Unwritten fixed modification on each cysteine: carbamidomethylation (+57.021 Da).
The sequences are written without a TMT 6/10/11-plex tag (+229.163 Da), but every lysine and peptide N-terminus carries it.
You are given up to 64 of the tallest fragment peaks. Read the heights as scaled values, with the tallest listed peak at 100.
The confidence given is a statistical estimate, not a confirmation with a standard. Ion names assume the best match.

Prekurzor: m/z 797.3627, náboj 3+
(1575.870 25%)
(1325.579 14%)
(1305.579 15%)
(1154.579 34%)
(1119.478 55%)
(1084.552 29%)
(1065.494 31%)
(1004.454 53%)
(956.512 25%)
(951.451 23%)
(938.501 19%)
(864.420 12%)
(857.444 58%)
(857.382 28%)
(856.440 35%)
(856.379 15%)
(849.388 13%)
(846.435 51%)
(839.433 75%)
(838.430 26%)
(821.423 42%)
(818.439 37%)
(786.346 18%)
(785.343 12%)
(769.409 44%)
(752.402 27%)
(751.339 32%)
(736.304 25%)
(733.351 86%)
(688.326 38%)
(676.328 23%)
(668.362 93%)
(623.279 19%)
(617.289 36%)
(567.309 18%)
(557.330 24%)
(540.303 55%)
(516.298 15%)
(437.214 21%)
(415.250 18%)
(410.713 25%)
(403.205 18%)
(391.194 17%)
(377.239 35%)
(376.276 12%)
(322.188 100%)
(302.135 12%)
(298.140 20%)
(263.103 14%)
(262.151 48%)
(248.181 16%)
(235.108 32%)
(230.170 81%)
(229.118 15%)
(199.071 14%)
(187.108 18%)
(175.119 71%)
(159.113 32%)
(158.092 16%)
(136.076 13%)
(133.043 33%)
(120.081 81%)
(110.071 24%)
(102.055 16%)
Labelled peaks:
  120.08 imm(F)
  133.04 imm(C(cam))
  158.09 y1-NH3
  175.12 y1
  230.17 tag ion
  322.19 y2
  415.25 b2
  437.21 y3
  516.30 b3
  623.28 y5
  676.33 b4
  733.35 b5
  751.34 y6
  818.44 a6
  846.44 b6
  864.42 y7
  951.45 y8
  1065.49 y9
  1325.58 b10
Putative peptide: GQTCGLCGN(+0.98)FNSIQADDFR [0.90]
Elemental formula: C96[13C]4H153N28[15N]O35S2
Calculated mass: 2389.0630 Da
Share of listed intensity explained: 37%
Backbone bonds with an ion: 13 of 18
Source protein: Mucin-5AC (MUC5AC, P98088)
Position in protein: 565-583
Organism: Homo sapiens
Residues whose order the peaks leave open: G1-Q2, C7-F10, A15-D16

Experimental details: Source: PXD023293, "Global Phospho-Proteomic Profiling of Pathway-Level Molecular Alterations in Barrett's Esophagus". Source organism: Homo sapiens. Recorded for this sample: material: esophageal biopsy; multiplexed: Barrett's esophagus, paired adjacent normal and non-Barrett's control biopsies. Cleaved with trypsin. Measurements were performed with Q Exactive HF-X as the instrument. Note that fragments of known charge are reported as if singly charged.